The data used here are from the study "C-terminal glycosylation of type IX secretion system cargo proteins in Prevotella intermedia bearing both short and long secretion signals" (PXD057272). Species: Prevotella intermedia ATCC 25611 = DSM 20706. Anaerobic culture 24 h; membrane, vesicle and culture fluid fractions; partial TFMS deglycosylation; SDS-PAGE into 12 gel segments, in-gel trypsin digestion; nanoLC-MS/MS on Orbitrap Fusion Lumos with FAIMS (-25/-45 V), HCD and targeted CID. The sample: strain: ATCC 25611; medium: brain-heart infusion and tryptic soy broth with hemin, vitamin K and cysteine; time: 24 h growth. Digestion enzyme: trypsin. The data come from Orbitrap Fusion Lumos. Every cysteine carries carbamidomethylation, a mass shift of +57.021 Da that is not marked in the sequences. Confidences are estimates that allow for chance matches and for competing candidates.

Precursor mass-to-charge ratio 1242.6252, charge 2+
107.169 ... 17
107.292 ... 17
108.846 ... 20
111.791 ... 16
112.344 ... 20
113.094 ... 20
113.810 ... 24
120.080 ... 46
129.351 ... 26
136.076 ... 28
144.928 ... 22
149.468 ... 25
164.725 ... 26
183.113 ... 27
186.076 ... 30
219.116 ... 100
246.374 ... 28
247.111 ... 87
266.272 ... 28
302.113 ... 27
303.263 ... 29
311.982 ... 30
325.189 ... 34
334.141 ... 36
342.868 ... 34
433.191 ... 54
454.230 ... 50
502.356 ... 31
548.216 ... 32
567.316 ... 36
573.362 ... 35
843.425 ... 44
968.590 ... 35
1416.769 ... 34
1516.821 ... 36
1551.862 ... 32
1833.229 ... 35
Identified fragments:
| m/z | ion |
|---|---|
| 219.12 | a2 |
| 247.11 | b2 |
| 433.19 | b3 |
| 454.23 | internal PINE |
| 120.08 | immonium F |
| 1516.82 | y13 |
| 334.14 | internal DFA |
| 567.32 | internal PINEI |
| 573.36 | y5 |
| 325.19 | internal PIN |
| 548.22 | b4 |
| 183.11 | b2-CH4SO |
Peptide call: M[Oxidation]VWDFATTTPINEIEFILEAK - 90%
Modified residues: oxidation on M1
Formula: C115H174N24O35S
Precursor mass error: +2.6 ppm
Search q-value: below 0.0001
Precursor neutral mass: 2483.236 Da